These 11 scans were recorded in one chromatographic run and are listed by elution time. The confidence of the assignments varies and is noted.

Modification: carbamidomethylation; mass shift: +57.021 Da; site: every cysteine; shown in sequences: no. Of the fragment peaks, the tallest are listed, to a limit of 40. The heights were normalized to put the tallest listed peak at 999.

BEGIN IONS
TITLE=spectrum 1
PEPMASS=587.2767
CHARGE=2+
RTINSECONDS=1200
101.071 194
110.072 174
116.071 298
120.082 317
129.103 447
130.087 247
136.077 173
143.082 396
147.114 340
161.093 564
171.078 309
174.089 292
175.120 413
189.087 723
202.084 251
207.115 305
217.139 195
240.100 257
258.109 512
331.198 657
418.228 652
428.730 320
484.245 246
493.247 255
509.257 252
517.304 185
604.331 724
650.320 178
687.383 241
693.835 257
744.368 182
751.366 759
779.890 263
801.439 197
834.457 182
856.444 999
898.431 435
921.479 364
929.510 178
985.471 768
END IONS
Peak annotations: 120.082 [imm. F], 129.103 [y1-H2O], 130.087 [y1-NH3], 147.114 [y1], 161.093 [a2], 171.078 [b2-H2O], 189.087 [b2], 258.109 [b3-H2O], 331.198 [y3], 418.228 [y4], 517.304 [y5], 604.331 [y6], 751.366 [y7], 898.431 [y8], 985.471 [y9]
ID: STSFM[Oxidation]SVSPSK
Conf.: 99%
Elemental formula: C49H80N12O19S
Share of listed intensity explained: 52%
Backbone bonds with an ion: 8 of 10
Protein match: DEP domain-containing mTOR-interacting protein (DEPTOR, Q8TB45)
Protein positions: 258-268
Organism: Homo sapiens
Neutral mass: 1172.539 Da

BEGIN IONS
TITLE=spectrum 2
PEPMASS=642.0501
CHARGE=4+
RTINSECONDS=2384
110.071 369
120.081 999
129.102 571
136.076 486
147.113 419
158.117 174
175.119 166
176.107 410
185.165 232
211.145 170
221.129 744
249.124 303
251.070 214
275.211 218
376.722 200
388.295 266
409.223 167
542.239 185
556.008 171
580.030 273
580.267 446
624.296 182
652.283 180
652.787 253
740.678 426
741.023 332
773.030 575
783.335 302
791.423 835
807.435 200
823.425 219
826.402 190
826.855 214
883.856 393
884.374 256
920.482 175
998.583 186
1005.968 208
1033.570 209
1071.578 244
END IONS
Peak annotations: 110.071 [imm. H], 120.081 [imm. F], 129.102 [y1-H2O], 136.076 [imm. Y], 147.113 [y1], 221.129 [a2], 249.124 [b2], 275.211 [y2], 376.722 [y6++], 388.295 [y3], 740.678 [y18+++], 773.030 [y19+++]
ID: FTPPLEDSCFHYGFN[Deamidated]SNYLKK
Conf.: 65%
Could also be: FTPPLEDSCFHYGFNSN[Deamidated]YLKK (15%); FTPPLEDSCFHYGFNSNYLKK via the M+1 peak (10%)
Protein match: Epoxide hydrolase 1 (EPHX1, P07099)
Protein positions: 72-92
Organism: Homo sapiens
Neutral mass: 2564.171 Da

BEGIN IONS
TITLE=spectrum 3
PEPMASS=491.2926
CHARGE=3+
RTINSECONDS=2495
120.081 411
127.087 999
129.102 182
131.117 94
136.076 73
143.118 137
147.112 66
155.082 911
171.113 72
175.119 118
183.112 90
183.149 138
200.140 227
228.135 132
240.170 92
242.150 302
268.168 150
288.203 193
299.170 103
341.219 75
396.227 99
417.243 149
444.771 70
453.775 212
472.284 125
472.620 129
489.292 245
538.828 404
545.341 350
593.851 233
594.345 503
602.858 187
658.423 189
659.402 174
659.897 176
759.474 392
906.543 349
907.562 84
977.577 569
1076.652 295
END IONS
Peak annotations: 120.081 [imm. F], 127.087 [a2], 143.118 [internal-VA-CO], 155.082 [b2], 171.113 [internal-VA], 175.119 [y1], 200.140 [internal-QV-CO], 228.135 [internal-QV], 240.170 [a3], 242.150 [internal-LQ], 268.168 [b3], 288.203 [y2], 299.170 [internal-QVA], 341.219 [internal-LQV], 396.227 [b4], 417.243 [y3], 444.771 [y7-H2O++], 453.775 [y7++], 472.284 [y12+++], 472.620 [y12+++ iso1], 489.292 [y8++], 538.828 [y9++], 545.341 [y4], 593.851 [y10-H2O++], 594.345 [y10-NH3++], 602.858 [y10++], 658.423 [y5], 659.402 [y11++], 759.474 [y6], 906.543 [y7], 977.577 [y8], 1076.652 [y9]
ID: GPLQVAFTIKELR
Conf.: 99%
Elemental formula: C68H114N18O18
Share of listed intensity explained: 90%
Backbone bonds with an ion: 12 of 12
Protein match: NADPH:adrenodoxin oxidoreductase, mitochondrial (FDXR, P22570)
Protein positions: 230-242
Organism: Homo sapiens
Neutral mass: 1470.856 Da

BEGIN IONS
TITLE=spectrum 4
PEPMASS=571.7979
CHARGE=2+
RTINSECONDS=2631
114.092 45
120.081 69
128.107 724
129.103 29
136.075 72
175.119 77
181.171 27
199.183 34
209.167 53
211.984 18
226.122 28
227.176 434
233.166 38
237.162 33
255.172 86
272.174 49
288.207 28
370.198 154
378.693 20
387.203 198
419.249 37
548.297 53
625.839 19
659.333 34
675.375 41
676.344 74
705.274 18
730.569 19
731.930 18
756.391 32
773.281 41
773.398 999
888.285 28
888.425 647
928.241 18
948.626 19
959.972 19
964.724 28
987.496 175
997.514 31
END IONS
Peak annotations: 128.107 [a1], 175.119 [y1], 226.122 [internal-PQ], 227.176 [a2], 237.162 [b2-H2O], 255.172 [b2], 288.207 [y2], 370.198 [b3], 378.693 [y6-NH3++], 387.203 [y6++], 419.249 [y3], 676.344 [y5], 773.398 [y6], 888.425 [y7], 987.496 [y8]
ID: [Acetyl]-LVDPQEMLR
Conf.: 99%
Elemental formula: C49H83N13O16S
Share of listed intensity explained: 81%
Backbone bonds with an ion: 7 of 8
Protein match: NADPH:adrenodoxin oxidoreductase, mitochondrial (FDXR, P22570)
Protein positions: 479-487
Organism: Homo sapiens
Neutral mass: 1141.581 Da

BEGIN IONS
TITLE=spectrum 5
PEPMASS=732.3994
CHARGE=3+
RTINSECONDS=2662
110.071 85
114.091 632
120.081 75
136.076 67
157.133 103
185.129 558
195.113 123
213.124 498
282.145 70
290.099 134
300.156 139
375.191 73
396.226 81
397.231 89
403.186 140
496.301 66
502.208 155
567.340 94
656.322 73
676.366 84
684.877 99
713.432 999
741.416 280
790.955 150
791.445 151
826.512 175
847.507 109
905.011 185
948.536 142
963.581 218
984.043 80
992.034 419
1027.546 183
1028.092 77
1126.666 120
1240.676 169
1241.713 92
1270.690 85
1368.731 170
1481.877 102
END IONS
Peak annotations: 110.071 [imm. H], 114.091 [a1], 136.076 [imm. Y], 185.129 [a2], 195.113 [b2-H2O], 213.124 [b2], 282.145 [b3-H2O], 290.099 [internal-SSD], 300.156 [b3], 403.186 [internal-SSDL], 502.208 [b5], 676.366 [y12-NH3++], 684.877 [y12++], 713.432 [y7], 741.416 [y13++], 790.955 [y14++], 826.512 [y8], 847.507 [y15++], 905.011 [y16++], 948.536 [y17++], 963.581 [y9], 992.034 [y18++], 1027.546 [y19++], 1240.676 [y11], 1368.731 [y12]
ID: [Acetyl]-VASSDLVLQNYHIPAGTLVR
Conf.: 99%
Elemental formula: C98H159N27O30
Share of listed intensity explained: 81%
Backbone bonds with an ion: 12 of 19
Protein match: Cytochrome P450 11B1, mitochondrial (CYP11B1, P15538)
Protein positions: 385-404
Organism: Homo sapiens
Neutral mass: 2194.176 Da

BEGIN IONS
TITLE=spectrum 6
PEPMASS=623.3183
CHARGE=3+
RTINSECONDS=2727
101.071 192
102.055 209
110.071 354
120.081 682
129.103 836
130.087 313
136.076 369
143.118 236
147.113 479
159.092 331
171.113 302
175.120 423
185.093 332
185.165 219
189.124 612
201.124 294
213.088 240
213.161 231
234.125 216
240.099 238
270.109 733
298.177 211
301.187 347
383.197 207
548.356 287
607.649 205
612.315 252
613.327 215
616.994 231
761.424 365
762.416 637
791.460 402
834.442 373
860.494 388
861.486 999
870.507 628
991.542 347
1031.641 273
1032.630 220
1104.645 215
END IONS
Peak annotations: 101.071 [imm. Q], 102.055 [a1], 110.071 [imm. H], 120.081 [imm. F], 159.092 [imm. W], 175.120 [y1], 240.099 [b2-H2O], 548.356 [y4], 791.460 [y6], 991.542 [y8]
ID: Q[Deamidated]QNPGHTLEAGWFLLR
Conf.: 40%
Could also be: QQN[Deamidated]PGHTLEAGWFLLR (30%); QQ[Deamidated]NPGHTLEAGWFLLR (20%)
The peaks do not settle the modification site.
Protein match: N-acylglucosamine 2-epimerase (RENBP, P51606)
Protein positions: 253-268
Organism: Homo sapiens
Neutral mass: 1866.933 Da

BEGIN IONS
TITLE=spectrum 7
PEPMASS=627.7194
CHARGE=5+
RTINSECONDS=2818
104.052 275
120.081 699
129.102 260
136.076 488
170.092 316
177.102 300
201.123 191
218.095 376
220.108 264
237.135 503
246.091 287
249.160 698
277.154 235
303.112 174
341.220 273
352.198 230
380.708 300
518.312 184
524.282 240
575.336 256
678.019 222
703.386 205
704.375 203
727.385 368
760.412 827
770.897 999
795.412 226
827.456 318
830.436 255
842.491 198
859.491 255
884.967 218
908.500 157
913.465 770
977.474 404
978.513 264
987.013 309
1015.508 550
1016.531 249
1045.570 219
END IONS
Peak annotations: 104.052 [imm. M], 120.081 [imm. F], 129.102 [y1-H2O], 201.123 [internal-IS], 218.095 [internal-NM-CO], 237.135 [b2], 246.091 [internal-NM], 303.112 [internal-NMG], 352.198 [b7++], 380.708 [b8++], 518.312 [b5], 524.282 [internal-PLAGQG], 575.336 [b6], 703.386 [b7], 727.385 [y14++], 760.412 [b8], 770.897 [y15++], 795.412 [y8], 859.491 [b9], 884.967 [y17++], 908.500 [y9], 913.465 [y18++], 977.474 [b29+++], 987.013 [y19++], 1015.508 [y20++]
ID: VHPLAGQGVNMGFGDISSLAHHLSTAAFNGK via the M+1 peak
Conf.: 90%
Elemental formula: C138H213N41O41S
Share of listed intensity explained: 67%
Backbone bonds with an ion: 15 of 30
Protein match: Ubiquinone biosynthesis monooxygenase COQ6, mitochondrial (COQ6, Q9Y2Z9)
Protein positions: 371-401
Organism: Homo sapiens
Neutral mass: 3133.561 Da (M+1 peak)

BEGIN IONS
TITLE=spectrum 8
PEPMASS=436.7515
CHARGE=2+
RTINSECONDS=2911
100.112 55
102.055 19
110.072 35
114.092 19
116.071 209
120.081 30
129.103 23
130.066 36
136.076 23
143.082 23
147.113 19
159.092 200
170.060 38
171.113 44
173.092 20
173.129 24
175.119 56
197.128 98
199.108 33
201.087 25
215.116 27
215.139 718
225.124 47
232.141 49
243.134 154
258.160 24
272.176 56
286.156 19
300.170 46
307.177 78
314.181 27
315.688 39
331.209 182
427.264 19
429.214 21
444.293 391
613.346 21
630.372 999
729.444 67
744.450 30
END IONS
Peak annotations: 116.071 [a1], 159.092 [imm. W], 175.119 [y1], 215.116 [y2-NH3], 215.139 [a2], 225.124 [b2-H2O], 232.141 [y2], 243.134 [b2], 258.160 [internal-VW-CO], 272.176 [internal-WL-CO], 286.156 [internal-VW], 300.170 [internal-WL], 307.177 [y5-NH3++], 314.181 [y3-NH3], 315.688 [y5++], 331.209 [y3], 427.264 [y4-NH3], 429.214 [b3], 444.293 [y4], 613.346 [y5-NH3], 630.372 [y5], 729.444 [y6]
ID: [Acetyl]-TVWLVGR
Conf.: 99%
Elemental formula: C41H65N11O10
Share of listed intensity explained: 85%
Backbone bonds with an ion: 6 of 6
Protein match: NADPH:adrenodoxin oxidoreductase, mitochondrial (FDXR, P22570)
Protein positions: 222-228
Organism: Homo sapiens
Neutral mass: 871.488 Da

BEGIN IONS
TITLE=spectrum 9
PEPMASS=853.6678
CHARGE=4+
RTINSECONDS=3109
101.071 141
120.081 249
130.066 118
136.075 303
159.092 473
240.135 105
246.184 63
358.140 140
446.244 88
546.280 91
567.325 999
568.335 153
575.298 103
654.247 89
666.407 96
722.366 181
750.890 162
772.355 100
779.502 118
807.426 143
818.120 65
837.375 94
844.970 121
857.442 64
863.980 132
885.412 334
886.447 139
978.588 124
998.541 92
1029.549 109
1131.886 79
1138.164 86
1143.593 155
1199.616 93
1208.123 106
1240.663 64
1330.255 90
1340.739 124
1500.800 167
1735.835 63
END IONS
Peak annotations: 101.071 [imm. Q], 120.081 [imm. F], 136.075 [imm. Y], 159.092 [imm. W], 246.184 [y2], 358.140 [internal-QGGD], 446.244 [b4], 567.325 [y5], 575.298 [b5], 666.407 [y6], 722.366 [b6], 750.890 [y13++], 807.426 [y14++], 885.412 [b7], 978.588 [y9]
ID: LGFQEFYIQGGDWGSLICTNM[Oxidation]AQLVPSHVK
Conf.: 60%
Could also be: another sequence or form (40%)
Neutral mass: 3410.642 Da

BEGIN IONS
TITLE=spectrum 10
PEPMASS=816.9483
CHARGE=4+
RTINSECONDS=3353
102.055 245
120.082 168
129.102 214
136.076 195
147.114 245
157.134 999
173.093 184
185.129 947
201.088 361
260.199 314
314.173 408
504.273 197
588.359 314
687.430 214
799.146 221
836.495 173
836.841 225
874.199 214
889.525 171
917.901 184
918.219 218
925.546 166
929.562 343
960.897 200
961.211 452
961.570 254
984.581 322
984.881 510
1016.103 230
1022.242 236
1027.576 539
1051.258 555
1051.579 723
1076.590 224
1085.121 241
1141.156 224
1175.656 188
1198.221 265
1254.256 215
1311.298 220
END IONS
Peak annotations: 102.055 [imm. E], 129.102 [y1-H2O], 147.114 [y1], 157.134 [a2], 185.129 [b2], 260.199 [y2], 314.173 [b3], 504.273 [y4], 836.495 [y21+++], 874.199 [y22+++], 960.897 [y24+++], 984.581 [y25+++], 1027.576 [y26+++], 1051.258 [y27+++], 1141.156 [y19++], 1254.256 [y21++]
ID: LAEAEMLLLLHHVLKHLQVETLTQEDIK
Conf.: 90%
Elemental formula: C147H246N38O43S
Share of listed intensity explained: 48%
Backbone bonds with an ion: 10 of 27
Protein match: Cytochrome P450 11B1, mitochondrial (CYP11B1, P15538)
Protein positions: 455-482
Organism: Homo sapiens
Neutral mass: 3263.764 Da

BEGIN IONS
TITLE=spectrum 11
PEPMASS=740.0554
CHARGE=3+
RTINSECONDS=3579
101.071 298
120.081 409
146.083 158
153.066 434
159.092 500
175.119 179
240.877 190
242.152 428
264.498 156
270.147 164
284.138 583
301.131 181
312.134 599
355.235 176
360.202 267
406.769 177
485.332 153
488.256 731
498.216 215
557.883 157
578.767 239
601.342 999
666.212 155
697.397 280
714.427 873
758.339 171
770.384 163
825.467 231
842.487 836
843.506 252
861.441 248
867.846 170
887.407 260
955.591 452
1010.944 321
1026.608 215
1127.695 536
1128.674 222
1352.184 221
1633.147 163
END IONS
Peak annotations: 101.071 [imm. Q], 120.081 [imm. F], 159.092 [imm. W], 175.119 [y1], 242.152 [internal-LQ], 301.131 [internal-WN], 312.134 [b2-H2O], 355.235 [internal-LQL], 360.202 [y3], 488.256 [y4], 498.216 [b3-H2O], 601.342 [y5], 697.397 [y6-NH3], 714.427 [y6], 825.467 [y7-NH3], 842.487 [y7], 1026.608 [y9]
ID: [Acetyl]-TWWNQFSVTALQLLQANR
Conf.: 90%
Elemental formula: C102H152N28O28
Share of listed intensity explained: 56%
Backbone bonds with an ion: 7 of 17
Protein match: Synaptic vesicle membrane protein VAT-1 homolog (VAT1, Q99536)
Protein positions: 304-321
Organism: Homo sapiens
Neutral mass: 2217.144 Da

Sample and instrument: This sample is of Homo sapiens origin. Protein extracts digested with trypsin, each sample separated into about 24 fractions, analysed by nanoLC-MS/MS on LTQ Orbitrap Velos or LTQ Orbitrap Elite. Proteins were cut into peptides with trypsin. Peptide fragmentation: HCD.